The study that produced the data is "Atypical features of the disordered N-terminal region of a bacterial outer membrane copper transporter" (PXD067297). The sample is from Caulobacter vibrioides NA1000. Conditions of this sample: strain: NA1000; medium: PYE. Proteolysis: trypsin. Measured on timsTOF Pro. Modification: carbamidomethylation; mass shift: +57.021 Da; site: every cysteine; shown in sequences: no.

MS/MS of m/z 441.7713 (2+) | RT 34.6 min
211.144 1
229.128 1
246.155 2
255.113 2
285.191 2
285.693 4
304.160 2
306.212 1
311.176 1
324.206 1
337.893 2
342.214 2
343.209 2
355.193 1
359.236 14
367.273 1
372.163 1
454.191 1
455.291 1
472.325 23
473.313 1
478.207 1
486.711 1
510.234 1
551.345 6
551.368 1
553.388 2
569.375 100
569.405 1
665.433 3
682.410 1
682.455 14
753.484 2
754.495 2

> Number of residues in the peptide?
It contains 8 residues.

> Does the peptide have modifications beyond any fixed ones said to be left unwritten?
No, none.

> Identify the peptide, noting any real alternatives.
EALPILAR (near certain)

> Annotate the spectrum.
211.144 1 int. LP
229.128 1 y2-NH3
246.155 2 y2
255.113 2 ?
285.191 2 y5^2+
285.693 4 ?
304.160 2 ?
306.212 1 ?
311.176 1 ?
324.206 1 ?
337.893 2 ?
342.214 2 y3-NH3
343.209 2 ?
355.193 1 ?
359.236 14 y3
367.273 1 ?
372.163 1 ?
454.191 1 ?
455.291 1 y4-NH3
472.325 23 y4
473.313 1 ?
478.207 1 ?
486.711 1 ?
510.234 1 ?
551.345 6 ?
551.368 1 ?
553.388 2 ?
569.375 100 y5
569.405 1 ?
665.433 3 y6-NH3
682.410 1 ?
682.455 14 y6
753.484 2 y7
754.495 2 ?

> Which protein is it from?
Homoserine kinase (thrB, B8H4W6), residues 264 to 271.

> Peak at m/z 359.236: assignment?
The peak at m/z 359.236 belongs to y3, i.e. the last 3 residues (LAR), charge 1+.